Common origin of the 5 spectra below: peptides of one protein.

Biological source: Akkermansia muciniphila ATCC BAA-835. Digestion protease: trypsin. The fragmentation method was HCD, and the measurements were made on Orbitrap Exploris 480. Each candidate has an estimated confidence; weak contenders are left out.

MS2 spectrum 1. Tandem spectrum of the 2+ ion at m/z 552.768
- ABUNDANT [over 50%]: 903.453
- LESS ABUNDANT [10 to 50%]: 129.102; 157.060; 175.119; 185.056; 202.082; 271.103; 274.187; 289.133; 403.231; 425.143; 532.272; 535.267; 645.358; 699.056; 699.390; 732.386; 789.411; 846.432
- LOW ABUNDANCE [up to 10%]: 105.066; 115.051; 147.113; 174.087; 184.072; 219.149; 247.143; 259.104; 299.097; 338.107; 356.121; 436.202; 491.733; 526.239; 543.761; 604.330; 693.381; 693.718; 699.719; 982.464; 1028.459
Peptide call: SNGGGSLEEVR
ID confidence: confident, 99%
Peak labels: y1 (175.119); y2 (274.187); y3 (403.231); y4 (532.272); y5 (645.358); y6 (732.386); y7 (789.411); y8 (846.432); y9 (903.453); b2 (202.082); b3 (259.104); b2-18 (184.072); b2-17 (185.056); b4-17 (299.097); b5-17 (356.121); a2 (174.087); precursor-18^2 (543.761); int(GG) (115.051)

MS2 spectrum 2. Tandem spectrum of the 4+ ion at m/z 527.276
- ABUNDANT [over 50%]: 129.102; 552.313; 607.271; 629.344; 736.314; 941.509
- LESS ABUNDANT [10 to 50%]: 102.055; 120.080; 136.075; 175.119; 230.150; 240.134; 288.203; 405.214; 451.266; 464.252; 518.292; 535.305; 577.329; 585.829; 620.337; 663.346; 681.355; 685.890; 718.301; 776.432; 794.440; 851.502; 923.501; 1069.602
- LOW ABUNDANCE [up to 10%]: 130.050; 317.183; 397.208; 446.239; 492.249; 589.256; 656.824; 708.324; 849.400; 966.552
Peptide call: KEFSDELSTKFLETYLR
ID confidence: confident, 99%
Peak labels: y1 (175.119); y2 (288.203); y3 (451.266); y4 (552.313); y5 (681.355); y6 (794.440); y7 (941.509); y8 (1069.602); y8^2 (535.305); y9^2 (585.829); y10^2 (629.344); y11^2 (685.890); b3 (405.214); b4 (492.249); b5 (607.271); b6 (736.314); b7 (849.400); b11^2 (656.824); y5-18 (663.346); y6-18 (776.432); y7-18 (923.501); y10-18^2 (620.337); b2-18 (240.134); b5-18 (589.256); b6-18 (718.301); a2 (230.150); a4 (464.252); a6 (708.324); int(STK) (317.183); immonium E (102.055); immonium F (120.080); immonium Y (136.075)

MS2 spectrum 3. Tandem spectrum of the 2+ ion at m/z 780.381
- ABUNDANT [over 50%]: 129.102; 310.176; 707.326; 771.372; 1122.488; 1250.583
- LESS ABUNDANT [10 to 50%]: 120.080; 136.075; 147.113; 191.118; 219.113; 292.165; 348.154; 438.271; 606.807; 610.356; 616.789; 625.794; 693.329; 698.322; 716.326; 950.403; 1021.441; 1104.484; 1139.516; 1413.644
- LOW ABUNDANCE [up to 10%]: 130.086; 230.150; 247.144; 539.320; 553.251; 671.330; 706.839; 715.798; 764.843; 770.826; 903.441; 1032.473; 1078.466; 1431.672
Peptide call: FAEMAREDATKYK
ID confidence: confident, 99%
Peak labels: y1 (147.113); y2 (310.176); y3 (438.271); y4 (539.320); y5 (610.356); y10^2 (606.807); y11^2 (671.330); y12^2 (706.839); b2 (219.113); b3 (348.154); b8 (950.403); b9 (1021.441); b10 (1122.488); b11 (1250.583); b11^2 (625.794); b12 (1413.644); b12^2 (707.326); y1-18 (129.102); y1-17 (130.086); y2-18 (292.165); b10-18 (1104.484); b11-18^2 (616.789); b12-18^2 (698.322); a2 (191.118); precursor-18^2 (771.372); int(TK) (230.150); immonium F (120.080); immonium Y (136.075)

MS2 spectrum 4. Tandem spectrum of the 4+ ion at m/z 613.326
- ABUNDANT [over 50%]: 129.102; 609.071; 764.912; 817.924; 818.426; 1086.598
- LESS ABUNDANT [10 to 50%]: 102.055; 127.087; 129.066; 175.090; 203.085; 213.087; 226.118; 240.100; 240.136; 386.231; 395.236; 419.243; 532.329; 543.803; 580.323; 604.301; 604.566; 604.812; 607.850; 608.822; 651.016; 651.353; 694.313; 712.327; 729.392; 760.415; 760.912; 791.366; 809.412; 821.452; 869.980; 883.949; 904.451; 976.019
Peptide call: EQNKPDPLANEKPAEEKLLMR
ID confidence: confident, 99%
Peak labels: y3 (419.243); y4 (532.329); y6^2 (395.236); y9 (1086.598); y9^2 (543.803); y10^2 (607.850); y12^2 (729.392); y13^2 (764.912); y14^2 (821.452); y15^2 (869.980); y15^3 (580.323); y17^2 (976.019); y17^3 (651.016); b6 (712.327); y6-18^2 (386.231); b2-18 (240.100); b6-18 (694.313); b7-18 (791.366); b8-18 (904.451); a1 (102.055); precursor-18^4 (608.822); precursor-17^4 (609.071); int(PD) (213.087); y17^3 isotope (651.353)

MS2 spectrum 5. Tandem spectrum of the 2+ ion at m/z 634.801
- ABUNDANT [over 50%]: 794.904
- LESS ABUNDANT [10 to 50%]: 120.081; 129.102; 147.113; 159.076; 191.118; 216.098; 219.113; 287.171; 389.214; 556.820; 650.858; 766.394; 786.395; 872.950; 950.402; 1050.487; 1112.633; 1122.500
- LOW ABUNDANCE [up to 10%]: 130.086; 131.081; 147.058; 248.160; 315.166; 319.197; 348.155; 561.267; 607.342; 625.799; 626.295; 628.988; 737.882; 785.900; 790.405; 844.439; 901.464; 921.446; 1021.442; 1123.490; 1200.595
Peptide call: FAEMAREDATK
ID confidence: confident, 99%
Peak labels: y1 (147.113); y2 (248.160); y3 (319.197); y7 (790.405); y8 (921.446); y9 (1050.487); y10^2 (561.267); b2 (219.113); b3 (348.155); b8 (950.402); b9 (1021.442); y1-18 (129.102); y1-17 (130.086); a2 (191.118); precursor-18^2 (625.799); immonium F (120.081)

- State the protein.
  Carboxyl-terminal protease (Amuc_1631, B2UM07).

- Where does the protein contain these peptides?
  KEFSDELSTKFLETYLR (60-76), EQNKPDPLANEKPAEEKLLMR (194-214), SNGGGSLEEVR (428-438), FAEMAREDATK (667-677), FAEMAREDATKYK (667-679).

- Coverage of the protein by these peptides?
  Residue count: 62 covered of 748 total (8%).